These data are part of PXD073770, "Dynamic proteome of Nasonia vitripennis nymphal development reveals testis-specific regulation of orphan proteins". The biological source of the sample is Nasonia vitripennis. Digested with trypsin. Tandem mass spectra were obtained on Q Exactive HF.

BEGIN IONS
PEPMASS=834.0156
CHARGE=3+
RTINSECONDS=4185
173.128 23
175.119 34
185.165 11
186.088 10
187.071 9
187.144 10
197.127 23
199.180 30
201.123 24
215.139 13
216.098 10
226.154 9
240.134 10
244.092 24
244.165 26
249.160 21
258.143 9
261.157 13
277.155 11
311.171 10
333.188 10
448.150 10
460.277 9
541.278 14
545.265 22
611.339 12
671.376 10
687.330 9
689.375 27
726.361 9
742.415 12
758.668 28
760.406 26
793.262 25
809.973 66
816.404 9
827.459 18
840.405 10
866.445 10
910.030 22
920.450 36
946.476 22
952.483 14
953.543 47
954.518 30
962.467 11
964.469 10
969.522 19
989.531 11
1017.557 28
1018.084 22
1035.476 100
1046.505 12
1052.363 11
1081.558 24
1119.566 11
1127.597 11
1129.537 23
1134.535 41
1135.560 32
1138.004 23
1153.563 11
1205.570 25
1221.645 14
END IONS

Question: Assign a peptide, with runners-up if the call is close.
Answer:
#1 NADM[+15.9949]SEEMQQDAVDC[+57.0215]ATQALEK - 0.98

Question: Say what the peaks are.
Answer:
ion	m/z
b2	186.09
y2-H2O	258.14
b4	448.15
y4	460.28
y6-H2O	671.38
y6	689.38
y7-H2O	742.42
y7	760.41
b7	793.26
y8	920.45
y9	1035.48
b9	1052.36
y10	1134.54
y11	1205.57

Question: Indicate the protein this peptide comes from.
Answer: Dynein light chain (100116585, A0A7M7QRT4), residues 34 to 55.

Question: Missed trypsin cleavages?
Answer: No, none.

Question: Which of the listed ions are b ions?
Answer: b2, b4, b7 and b9.

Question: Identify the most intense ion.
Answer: m/z 1035.476 represents y9, namely the last 9 residues (DCATQALEK), charge 1+.